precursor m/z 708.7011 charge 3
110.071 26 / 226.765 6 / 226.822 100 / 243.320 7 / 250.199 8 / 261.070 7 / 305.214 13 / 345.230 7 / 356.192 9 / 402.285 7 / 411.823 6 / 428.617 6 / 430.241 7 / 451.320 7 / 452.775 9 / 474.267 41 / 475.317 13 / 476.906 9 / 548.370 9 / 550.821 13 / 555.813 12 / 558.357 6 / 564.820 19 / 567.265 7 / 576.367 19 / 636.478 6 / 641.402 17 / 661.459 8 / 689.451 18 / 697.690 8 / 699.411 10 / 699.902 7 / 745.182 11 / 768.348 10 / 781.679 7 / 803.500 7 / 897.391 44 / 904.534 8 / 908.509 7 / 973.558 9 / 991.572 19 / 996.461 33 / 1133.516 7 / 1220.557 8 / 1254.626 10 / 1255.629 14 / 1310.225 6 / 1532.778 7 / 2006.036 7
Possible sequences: unassigned
Observed mass: 2123.081 Da

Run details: Digestion was done with trypsin. Run on Orbitrap Fusion Lumos.